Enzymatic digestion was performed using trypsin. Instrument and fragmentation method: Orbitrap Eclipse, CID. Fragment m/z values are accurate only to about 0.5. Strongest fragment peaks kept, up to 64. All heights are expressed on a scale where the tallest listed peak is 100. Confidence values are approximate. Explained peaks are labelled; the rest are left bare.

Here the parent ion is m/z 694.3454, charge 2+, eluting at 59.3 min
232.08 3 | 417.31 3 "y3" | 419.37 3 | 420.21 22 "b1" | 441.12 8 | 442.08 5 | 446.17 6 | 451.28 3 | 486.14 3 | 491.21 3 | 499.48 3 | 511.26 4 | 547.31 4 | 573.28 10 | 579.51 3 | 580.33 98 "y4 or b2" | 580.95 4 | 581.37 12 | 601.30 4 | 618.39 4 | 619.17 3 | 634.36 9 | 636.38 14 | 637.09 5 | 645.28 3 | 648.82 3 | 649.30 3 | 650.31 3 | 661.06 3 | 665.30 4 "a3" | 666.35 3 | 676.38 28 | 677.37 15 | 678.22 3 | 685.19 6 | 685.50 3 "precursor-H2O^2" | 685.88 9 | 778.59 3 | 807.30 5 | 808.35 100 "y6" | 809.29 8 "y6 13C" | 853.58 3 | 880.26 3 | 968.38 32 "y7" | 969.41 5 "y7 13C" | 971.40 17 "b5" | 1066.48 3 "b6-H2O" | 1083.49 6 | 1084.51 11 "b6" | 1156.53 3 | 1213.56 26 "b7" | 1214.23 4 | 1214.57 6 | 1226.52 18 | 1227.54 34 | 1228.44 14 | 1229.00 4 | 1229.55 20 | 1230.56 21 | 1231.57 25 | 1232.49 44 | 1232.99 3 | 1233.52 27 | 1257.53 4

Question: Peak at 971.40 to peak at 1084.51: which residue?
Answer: Peak-to-peak difference 113.11; matches leucine or isoleucine (L/I), residue mass 113.08.

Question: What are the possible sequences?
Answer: [TMTpro]-DC[Carbamidomethyl]LDYIER, probability 98%

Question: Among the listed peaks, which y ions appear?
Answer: y3, y6 and y7.

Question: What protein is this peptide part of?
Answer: MbtH protein (KY5_6269, A0A291QID6), residues 46 to 53.